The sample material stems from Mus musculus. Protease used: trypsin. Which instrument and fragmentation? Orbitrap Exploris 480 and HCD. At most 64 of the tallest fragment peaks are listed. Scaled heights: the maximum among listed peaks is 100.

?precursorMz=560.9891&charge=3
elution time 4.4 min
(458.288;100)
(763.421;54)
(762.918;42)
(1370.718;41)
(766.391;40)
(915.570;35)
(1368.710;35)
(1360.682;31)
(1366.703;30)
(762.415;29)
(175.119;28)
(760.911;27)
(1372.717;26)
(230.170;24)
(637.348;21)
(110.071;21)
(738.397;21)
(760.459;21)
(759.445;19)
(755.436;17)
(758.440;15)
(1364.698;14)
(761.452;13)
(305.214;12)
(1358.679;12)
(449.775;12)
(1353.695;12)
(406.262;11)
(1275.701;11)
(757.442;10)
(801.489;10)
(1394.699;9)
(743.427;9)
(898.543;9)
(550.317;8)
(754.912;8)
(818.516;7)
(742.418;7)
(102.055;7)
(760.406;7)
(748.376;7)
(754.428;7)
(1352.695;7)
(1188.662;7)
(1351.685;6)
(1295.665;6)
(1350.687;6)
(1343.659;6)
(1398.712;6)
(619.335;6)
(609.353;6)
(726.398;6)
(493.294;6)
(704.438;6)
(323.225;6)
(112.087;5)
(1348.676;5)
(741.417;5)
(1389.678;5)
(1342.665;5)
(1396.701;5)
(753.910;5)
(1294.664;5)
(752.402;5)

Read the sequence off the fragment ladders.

The precursor m/z of 560.9891 at charge 3+ translates to a neutral mass of 1679.945 Da.

Stepping through the y ions from the C-terminus, beginning from water plus a proton (19.018):
y1 175.119: +156.101 = R
y 818.516: +643.397 = residues left unassigned
y 915.570: +97.054 = P
y 1188.662: +273.092 = possibly S + W
y 1275.701: +87.039 = S
Last y ion to MH+: 405.25 = T with the terminal +304.21

The b-ion series, read from the N-terminus, with a start of 1.007 (one proton):
b1 406.262: +405.255 = T with the terminal +304.21
b2 493.294: +87.032 = S
b3 550.317: +57.023 = G
b4 637.348: +87.031 = S
b5 766.391: +129.043 = E

These singly charged ions give only part of the sequence: [+304.2071]-TSGSEP[643.397]R.

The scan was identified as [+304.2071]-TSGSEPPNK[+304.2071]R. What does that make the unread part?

643.397: PNK[+304.2071], 643.398 by calculation
Its calculated mass is 1679.945 Da, and the precursor gives 1679.945.

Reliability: firm
What each peak is: immonium E at 102.055, immonium R-17 at 112.087, y1 at 175.119, intact tag at 305.214, b1 at 406.262, y5-17^2 at 449.775, y5^2 at 458.288, b2 at 493.294, b3 at 550.317, a4 at 609.353, b4-18 at 619.335, b4 at 637.348, y3-17 at 704.438, a5 at 738.397, b5-18 at 748.376, b5 at 766.391, y4-17 at 801.489, y4 at 818.516, y5-17 at 898.543, y5 at 915.570, y8 at 1188.662, y9 at 1275.701